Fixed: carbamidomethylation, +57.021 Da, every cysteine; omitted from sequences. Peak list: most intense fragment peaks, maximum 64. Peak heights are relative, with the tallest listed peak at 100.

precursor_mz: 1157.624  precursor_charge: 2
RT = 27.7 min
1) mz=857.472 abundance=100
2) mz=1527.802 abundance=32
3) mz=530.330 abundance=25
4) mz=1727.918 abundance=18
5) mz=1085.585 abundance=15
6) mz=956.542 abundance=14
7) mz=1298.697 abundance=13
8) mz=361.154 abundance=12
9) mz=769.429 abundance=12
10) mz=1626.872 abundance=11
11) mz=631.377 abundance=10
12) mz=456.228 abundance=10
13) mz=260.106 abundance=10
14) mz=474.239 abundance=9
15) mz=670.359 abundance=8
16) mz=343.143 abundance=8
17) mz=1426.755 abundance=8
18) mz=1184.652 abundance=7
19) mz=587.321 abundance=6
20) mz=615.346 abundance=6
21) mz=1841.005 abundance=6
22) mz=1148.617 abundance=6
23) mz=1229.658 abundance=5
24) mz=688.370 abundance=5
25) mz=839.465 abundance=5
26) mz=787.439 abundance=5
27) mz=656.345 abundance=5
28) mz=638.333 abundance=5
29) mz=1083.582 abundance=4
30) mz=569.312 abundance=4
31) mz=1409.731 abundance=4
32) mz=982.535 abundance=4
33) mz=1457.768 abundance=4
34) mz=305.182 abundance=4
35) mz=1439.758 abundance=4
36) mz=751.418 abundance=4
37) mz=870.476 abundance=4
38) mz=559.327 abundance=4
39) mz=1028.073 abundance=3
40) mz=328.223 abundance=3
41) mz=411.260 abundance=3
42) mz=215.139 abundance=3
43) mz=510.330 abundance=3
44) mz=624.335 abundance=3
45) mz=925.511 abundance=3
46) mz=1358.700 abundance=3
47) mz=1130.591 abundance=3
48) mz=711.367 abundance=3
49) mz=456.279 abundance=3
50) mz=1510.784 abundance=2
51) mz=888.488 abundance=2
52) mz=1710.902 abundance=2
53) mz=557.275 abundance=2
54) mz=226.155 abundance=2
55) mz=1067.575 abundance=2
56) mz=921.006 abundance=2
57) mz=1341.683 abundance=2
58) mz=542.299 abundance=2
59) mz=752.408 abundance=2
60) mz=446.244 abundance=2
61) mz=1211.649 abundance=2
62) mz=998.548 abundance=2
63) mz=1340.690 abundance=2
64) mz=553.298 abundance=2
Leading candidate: MQTLLTVTQNVEVPETPKASK
How sure: 99%
PTMs: none
Calculated monoisotopic mass: 2313.2250 Da
Share of listed intensity explained: 91%
Bond coverage: 15 of 20
Organism: Homo sapiens
Observed mass: 2313.233 Da
Fragment ions:
215.139 internal TL
226.155 internal PK
260.106 b(2)+
305.182 y(3)+
328.223 internal TLL
343.143 b(3)-H2O+
361.154 b(3)+
446.244 a(4)+
456.228 b(4)-H2O+
456.279 internal QTLL
474.239 b(4)+
530.330 y(5)+
553.298 internal PETPK
559.327 a(5)+
569.312 b(5)-H2O+
587.321 b(5)+
624.335 internal PETPKA
631.377 y(6)+
670.359 b(6)-H2O+
688.370 b(6)+
769.429 b(7)-H2O+
787.439 b(7)+
839.465 y(8)-H2O+
857.472 y(8)+
870.476 b(8)-H2O+
888.488 b(8)+
921.006 y(17)++
956.542 y(9)+
1028.073 y(19)++
1067.575 y(10)-H2O+
1083.582 y(20)-NH3++
1085.585 y(10)+
1130.591 b(10)+
1148.617 p-H2O++
1184.652 y(11)+
1211.649 b(11)-H2O+
1229.658 b(11)+
1298.697 y(12)+
1340.690 b(12)-H2O+
1341.683 b(12)-NH3+
1358.700 b(12)+
1409.731 y(13)-NH3+
1426.755 y(13)+
1439.758 b(13)-H2O+
1457.768 b(13)+
1510.784 y(14)-NH3+
1527.802 y(14)+
1626.872 y(15)+
1710.902 y(16)-NH3+
1727.918 y(16)+
1841.005 y(17)+

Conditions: Species of origin: Homo sapiens. Recorded for this sample: strain: HEK293T; material: cells; treatment: MAGED2 wild type bait; genotype: MAGED2 wild type. Fragmentation type: HCD.